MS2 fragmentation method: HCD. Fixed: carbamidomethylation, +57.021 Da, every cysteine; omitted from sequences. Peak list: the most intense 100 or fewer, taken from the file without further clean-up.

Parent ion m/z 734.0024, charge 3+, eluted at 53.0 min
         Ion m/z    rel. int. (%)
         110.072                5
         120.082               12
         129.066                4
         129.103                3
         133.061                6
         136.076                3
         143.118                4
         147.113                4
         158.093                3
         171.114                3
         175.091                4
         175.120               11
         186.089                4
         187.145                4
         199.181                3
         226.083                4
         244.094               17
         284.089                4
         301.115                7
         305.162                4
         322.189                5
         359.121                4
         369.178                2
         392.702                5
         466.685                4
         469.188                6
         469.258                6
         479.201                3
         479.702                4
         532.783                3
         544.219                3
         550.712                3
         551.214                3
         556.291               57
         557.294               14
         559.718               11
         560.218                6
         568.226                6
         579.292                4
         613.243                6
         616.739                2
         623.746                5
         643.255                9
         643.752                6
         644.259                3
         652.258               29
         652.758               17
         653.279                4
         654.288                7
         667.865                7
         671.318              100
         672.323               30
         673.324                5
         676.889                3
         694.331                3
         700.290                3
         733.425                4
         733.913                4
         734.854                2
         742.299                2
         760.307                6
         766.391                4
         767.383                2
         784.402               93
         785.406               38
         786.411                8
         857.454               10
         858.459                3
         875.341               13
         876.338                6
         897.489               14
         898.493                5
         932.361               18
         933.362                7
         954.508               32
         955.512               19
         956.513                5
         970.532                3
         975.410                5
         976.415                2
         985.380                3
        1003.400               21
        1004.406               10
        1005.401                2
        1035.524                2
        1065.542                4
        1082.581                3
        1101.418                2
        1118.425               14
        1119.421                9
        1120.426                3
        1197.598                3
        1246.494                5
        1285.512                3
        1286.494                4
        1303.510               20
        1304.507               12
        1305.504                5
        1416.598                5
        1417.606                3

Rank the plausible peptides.
1. AMEHGSFDGADQGLLN(deam)SFFR (confident, 99%)

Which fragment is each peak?
m/z 110.072: H immonium
m/z 120.082: F immonium
m/z 129.066: internal-GA
m/z 143.118: internal-GL-CO
m/z 158.093: y1-NH3+
m/z 171.114: internal-GL
m/z 175.091: a2+
m/z 175.120: y1+
m/z 186.089: internal-QG
m/z 244.094: internal-DQ
m/z 301.115: internal-DQG
m/z 305.162: y2-NH3+
m/z 322.189: y2+
m/z 359.121: internal-DGAD
m/z 392.702: y6++
m/z 466.685: b9++
m/z 469.188: b4+
m/z 469.258: y3+
m/z 532.783: y9-H2O++
m/z 550.712: b11-H2O++
m/z 551.214: b11-H2O++ isotope
m/z 556.291: y4+
m/z 557.294: y4+ isotope
m/z 559.718: b11++
m/z 560.218: b11++ isotope
m/z 613.243: b6+
m/z 623.746: b12++
m/z 643.255: b13-H2O++
m/z 643.752: b13-H2O++ isotope
m/z 644.259: b13-H2O++ 2nd isotope
m/z 652.258: b13++
m/z 652.758: b13++ isotope
m/z 654.288: y5-NH3+
m/z 671.318: y5+
m/z 672.323: y5+ isotope
m/z 673.324: y5+ 2nd isotope
m/z 700.290: b14-NH3++
m/z 742.299: b7-H2O+
m/z 760.307: b7+
m/z 766.391: y6-H2O+
m/z 767.383: y6-NH3+
m/z 784.402: y6+
m/z 785.406: y6+ isotope
m/z 786.411: y6+ 2nd isotope
m/z 875.341: b8+
m/z 876.338: b8+ isotope
m/z 897.489: y7+
m/z 898.493: y7+ isotope
m/z 932.361: b9+
m/z 933.362: b9+ isotope
m/z 954.508: y8+
m/z 955.512: y8+ isotope
m/z 956.513: y8+ 2nd isotope
m/z 975.410: a10+
m/z 976.415: a10+ isotope
m/z 985.380: b10-H2O+
m/z 1003.400: b10+
m/z 1004.406: b10+ isotope
m/z 1005.401: b10+ 2nd isotope
m/z 1065.542: y9-NH3+
m/z 1118.425: b11+
m/z 1119.421: b11+ isotope
m/z 1120.426: b11+ 2nd isotope
m/z 1197.598: y10+
m/z 1246.494: b12+
m/z 1303.510: b13+
m/z 1304.507: b13+ isotope
m/z 1305.504: b13+ 2nd isotope
m/z 1416.598: b14+
m/z 1417.606: b14+ isotope

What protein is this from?
Glycogenin-2 (GYG2, O15488), residues 186 to 205.

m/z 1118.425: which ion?
The ion b11+ accounts for m/z 1118.425: the first 11 residues (AMEHGSFDGAD), charge 1+.